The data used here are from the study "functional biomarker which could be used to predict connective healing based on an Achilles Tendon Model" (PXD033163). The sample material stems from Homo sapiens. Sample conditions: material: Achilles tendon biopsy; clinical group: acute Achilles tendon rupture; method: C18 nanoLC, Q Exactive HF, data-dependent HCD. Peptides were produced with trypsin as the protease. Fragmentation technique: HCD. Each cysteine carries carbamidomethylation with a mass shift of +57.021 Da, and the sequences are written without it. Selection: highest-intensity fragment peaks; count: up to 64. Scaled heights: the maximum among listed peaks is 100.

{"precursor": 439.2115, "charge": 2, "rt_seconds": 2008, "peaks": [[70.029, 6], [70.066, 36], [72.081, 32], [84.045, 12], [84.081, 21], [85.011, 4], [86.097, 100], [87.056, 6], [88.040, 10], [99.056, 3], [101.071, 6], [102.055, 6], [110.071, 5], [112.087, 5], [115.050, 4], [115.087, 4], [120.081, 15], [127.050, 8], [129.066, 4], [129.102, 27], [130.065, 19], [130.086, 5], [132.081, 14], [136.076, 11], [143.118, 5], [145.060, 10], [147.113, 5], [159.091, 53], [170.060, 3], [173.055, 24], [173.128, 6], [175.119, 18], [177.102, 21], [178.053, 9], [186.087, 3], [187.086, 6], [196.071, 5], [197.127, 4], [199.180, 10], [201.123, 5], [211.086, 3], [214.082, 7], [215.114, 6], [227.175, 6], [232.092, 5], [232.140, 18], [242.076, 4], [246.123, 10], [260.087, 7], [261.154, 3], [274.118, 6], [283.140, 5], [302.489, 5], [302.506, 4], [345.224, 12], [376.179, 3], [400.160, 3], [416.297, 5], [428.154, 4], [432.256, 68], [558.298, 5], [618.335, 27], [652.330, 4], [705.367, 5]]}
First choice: DGSWSIGR
Certainty: 0.99
Modifications: none
Bond coverage: 6 of 7
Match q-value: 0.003
Specificity: one end was not made by the enzyme
Order not shown by the fragments: D1-G2
Identified fragments:
86.10  immonium L/I
88.04  a_1
112.09  immonium R-NH3
145.06  a_2
159.09  immonium W
173.06  b_2
173.13  int SI-CO
175.12  y_1
201.12  int SI
215.11  y_2-NH3
232.09  a_3
232.14  y_2
242.08  b_3-H2O
246.12  int SW-CO
260.09  b_3
274.12  int SW
345.22  y_3
428.15  b_4-H2O
432.26  y_4
618.34  y_5
705.37  y_6